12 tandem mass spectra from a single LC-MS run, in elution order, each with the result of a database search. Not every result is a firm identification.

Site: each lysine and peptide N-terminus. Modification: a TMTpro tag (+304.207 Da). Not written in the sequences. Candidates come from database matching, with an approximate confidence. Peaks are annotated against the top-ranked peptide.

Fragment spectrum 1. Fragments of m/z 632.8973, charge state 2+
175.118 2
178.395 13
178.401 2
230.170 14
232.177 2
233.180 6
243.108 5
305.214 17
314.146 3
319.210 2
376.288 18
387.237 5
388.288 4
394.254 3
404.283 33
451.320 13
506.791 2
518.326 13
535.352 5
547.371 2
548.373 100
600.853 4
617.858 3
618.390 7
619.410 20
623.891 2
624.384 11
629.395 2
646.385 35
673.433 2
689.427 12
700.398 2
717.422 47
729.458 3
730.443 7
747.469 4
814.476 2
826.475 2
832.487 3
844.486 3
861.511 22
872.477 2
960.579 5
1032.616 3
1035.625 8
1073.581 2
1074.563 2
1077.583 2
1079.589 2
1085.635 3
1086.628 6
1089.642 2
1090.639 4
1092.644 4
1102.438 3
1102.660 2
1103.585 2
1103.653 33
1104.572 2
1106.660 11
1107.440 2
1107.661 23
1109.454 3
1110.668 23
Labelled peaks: -
Likeliest peptide: no confident match

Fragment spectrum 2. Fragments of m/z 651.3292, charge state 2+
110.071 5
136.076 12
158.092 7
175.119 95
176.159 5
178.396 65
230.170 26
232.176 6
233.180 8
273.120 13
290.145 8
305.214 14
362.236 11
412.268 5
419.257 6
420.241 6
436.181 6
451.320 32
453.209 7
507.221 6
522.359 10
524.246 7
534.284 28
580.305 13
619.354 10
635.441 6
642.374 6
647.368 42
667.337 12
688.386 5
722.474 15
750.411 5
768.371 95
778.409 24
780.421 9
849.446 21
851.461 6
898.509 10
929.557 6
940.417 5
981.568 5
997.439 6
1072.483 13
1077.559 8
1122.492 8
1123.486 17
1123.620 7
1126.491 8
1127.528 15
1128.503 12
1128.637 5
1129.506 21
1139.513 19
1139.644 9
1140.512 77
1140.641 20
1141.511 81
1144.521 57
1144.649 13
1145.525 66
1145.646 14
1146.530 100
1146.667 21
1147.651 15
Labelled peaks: -
Likeliest peptide: unidentified

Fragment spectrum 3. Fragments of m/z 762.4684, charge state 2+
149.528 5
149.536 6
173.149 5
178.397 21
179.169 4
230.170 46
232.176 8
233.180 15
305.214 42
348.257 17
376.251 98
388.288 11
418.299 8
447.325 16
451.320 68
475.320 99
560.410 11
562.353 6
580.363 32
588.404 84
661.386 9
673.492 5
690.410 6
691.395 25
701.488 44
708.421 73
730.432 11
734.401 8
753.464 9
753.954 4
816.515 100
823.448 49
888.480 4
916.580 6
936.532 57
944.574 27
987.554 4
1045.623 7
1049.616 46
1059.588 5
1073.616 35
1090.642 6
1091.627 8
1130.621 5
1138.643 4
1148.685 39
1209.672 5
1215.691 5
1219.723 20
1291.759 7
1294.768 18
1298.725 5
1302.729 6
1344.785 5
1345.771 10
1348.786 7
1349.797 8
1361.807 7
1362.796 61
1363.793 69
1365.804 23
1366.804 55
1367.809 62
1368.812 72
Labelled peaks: -
Likeliest peptide: unidentified

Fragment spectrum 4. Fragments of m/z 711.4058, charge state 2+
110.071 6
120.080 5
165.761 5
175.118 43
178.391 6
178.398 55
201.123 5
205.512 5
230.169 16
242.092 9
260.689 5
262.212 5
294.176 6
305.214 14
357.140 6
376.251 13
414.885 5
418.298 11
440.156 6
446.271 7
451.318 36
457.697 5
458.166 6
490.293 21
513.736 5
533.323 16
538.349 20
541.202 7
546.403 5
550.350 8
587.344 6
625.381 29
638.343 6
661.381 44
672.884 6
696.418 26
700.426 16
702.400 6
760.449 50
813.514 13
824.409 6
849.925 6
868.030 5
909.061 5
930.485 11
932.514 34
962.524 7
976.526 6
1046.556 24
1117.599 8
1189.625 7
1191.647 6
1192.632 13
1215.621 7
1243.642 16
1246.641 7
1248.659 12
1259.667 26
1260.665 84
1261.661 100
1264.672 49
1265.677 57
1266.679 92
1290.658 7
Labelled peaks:
| m/z | ion |
|---|---|
| 175.118 | y1 +R |
| 932.514 | y8 |
| 1046.556 | y9 +N |
| 376.251 | b1 +A |
| 490.293 | b2 +N |
| 587.344 | b3 +P |
| 700.426 | b4 +L |
| 813.514 | b5 +L |
| 702.400 | precursor-H2O^2 |
| 120.080 | imm. F |
| 305.214 | cleaved tag |
Likeliest peptide: ANPLLFSAER (0.75)

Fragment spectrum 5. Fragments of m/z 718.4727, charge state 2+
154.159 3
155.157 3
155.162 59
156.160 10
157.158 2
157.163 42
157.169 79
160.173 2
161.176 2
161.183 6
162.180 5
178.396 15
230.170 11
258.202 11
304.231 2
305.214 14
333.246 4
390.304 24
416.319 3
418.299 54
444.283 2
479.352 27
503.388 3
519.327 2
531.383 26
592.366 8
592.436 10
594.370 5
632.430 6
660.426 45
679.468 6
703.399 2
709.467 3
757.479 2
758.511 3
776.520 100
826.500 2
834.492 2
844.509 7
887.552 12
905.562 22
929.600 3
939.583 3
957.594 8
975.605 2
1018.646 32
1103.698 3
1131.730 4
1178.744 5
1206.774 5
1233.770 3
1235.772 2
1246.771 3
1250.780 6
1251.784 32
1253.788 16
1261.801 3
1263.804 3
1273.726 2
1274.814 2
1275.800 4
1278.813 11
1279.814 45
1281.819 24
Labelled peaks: -
Likeliest peptide: no confident match

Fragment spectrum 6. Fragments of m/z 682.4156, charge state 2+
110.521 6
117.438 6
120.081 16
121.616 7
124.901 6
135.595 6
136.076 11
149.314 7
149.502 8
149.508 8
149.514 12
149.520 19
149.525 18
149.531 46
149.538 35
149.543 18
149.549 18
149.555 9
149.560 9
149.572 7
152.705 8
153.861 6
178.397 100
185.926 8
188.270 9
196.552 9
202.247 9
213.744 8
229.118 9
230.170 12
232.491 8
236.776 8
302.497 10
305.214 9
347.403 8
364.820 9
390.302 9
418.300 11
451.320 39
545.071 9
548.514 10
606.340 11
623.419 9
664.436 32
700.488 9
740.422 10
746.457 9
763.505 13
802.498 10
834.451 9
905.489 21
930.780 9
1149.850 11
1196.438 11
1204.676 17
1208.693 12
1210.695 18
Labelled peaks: -
Likeliest peptide: none found

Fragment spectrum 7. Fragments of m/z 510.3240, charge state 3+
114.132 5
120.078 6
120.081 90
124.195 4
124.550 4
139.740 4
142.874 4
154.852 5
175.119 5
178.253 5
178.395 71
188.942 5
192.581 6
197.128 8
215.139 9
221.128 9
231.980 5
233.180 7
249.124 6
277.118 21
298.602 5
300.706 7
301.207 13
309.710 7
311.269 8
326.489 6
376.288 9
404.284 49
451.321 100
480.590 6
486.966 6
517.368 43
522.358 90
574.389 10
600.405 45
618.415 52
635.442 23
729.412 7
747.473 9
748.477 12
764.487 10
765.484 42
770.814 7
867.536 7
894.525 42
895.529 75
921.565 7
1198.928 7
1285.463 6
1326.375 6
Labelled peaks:
| m/z | ion |
|---|---|
| 451.321 | y1 +K |
| 522.358 | y2 +A |
| 635.442 | y3 +L |
| 764.487 | y4 +E |
| 404.284 | b1 +V |
| 517.368 | b2 +I |
| 618.415 | b3 +T |
| 765.484 | b4 +F |
| 894.525 | b5 +E |
| 309.710 | y3-NH3^2 |
| 600.405 | b3-H2O |
| 747.473 | b4-H2O |
| 376.288 | a1 |
| 197.128 | IT-H2O internal |
| 215.139 | IT internal |
| 221.128 | TF-CO internal |
| 249.124 | TF internal |
| 277.118 | FE internal |
| 120.081 | imm. F |
Likeliest peptide: VITFELAK (0.98)

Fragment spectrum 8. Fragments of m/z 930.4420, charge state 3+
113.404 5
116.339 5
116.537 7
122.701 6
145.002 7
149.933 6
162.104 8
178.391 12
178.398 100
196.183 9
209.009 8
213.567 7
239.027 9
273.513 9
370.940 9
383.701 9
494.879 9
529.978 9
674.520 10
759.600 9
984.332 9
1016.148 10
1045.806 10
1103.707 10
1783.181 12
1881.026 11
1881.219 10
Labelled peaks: -
Likeliest peptide: no reliable match

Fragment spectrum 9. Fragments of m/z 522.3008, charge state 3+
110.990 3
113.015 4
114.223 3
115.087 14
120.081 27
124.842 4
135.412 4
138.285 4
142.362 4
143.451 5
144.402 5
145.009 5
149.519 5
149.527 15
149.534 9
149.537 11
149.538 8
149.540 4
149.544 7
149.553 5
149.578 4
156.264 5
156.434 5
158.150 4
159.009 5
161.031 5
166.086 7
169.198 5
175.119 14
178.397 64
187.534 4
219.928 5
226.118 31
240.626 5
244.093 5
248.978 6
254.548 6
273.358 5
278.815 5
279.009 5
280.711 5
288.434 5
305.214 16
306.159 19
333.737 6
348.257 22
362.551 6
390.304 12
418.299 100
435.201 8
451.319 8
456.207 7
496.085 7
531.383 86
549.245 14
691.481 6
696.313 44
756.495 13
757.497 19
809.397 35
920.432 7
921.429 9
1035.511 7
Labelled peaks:
| m/z | ion |
|---|---|
| 175.119 | y1 +R |
| 306.159 | y2 +M |
| 435.201 | y3 +E |
| 549.245 | y4 +N |
| 696.313 | y5 +F |
| 809.397 | y6 +I |
| 418.299 | b1 +L |
| 531.383 | b2 +I |
| 756.495 | b4 +PQ |
| 920.432 | y7-NH3 |
| 390.304 | a1 |
| 226.118 | PQ internal |
| 244.093 | NE internal |
| 120.081 | imm. F |
| 305.214 | cleaved tag |
Likeliest peptide: LIPQIFNEMR (0.98)

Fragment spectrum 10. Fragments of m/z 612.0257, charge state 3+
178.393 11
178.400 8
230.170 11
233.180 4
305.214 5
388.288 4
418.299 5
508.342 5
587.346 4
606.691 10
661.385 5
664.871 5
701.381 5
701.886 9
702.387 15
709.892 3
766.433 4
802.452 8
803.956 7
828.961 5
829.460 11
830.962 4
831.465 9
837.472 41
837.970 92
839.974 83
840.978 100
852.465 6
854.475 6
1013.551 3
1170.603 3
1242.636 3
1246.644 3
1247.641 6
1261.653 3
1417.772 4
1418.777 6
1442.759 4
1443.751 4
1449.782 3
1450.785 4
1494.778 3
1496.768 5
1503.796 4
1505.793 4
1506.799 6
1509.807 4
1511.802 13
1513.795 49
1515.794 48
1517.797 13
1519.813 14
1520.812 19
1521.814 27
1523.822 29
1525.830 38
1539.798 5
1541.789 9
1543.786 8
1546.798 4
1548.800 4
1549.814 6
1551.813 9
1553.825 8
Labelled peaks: -
Likeliest peptide: unknown

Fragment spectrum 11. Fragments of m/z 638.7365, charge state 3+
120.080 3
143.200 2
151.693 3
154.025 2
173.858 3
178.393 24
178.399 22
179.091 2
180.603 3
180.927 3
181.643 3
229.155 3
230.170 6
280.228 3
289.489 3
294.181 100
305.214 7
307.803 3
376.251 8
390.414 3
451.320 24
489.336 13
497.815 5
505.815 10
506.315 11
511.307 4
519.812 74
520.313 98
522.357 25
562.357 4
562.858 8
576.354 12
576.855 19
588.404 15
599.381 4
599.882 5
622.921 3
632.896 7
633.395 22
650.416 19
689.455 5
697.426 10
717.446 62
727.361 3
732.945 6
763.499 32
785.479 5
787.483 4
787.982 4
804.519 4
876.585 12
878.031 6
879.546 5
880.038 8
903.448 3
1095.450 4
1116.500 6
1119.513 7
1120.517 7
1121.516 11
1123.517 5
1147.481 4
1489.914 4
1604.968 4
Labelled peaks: -
Likeliest peptide: unassigned

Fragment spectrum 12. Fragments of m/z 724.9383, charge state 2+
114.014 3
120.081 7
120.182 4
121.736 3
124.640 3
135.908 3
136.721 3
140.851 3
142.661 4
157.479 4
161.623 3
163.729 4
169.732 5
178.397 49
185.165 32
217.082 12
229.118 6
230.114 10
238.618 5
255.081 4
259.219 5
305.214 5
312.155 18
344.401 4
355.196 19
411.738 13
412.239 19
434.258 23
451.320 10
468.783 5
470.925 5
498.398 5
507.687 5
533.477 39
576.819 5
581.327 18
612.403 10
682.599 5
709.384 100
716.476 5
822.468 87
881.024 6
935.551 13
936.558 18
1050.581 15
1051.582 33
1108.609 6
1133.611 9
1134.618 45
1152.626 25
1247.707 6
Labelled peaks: -
Likeliest peptide: no peptide assigned

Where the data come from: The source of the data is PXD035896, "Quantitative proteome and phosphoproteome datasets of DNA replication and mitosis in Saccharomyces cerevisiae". Material from Saccharomyces cerevisiae was analysed. The study profiles proteome and phosphoproteome changes during S-phase progression and mitotic arrest in budding yeast. Triplicate cultures were synchronized in G1 with alpha factor and released into fresh medium (harvested at 30 and 40 min, early and late S-phase) or into nocodazole (harvested at 90 min, mitotic arrest). Samples were multiplexed with TMT isobaric tags. Cells harvested by centrifugation, rinsed with 20% TCA, digested, TMT-labelled and multiplexed; proteome and phosphopeptide-enriched fractions analysed on Orbitrap Fusion Lumos and Orbitrap Eclipse. Sample details: strain: W303; material: cells; genotype: wild type; medium: YEPD (yeast extract, peptone, glucose); method: TMT isobaric labelling. Protein cleavage by trypsin. Acquired with HCD fragmentation.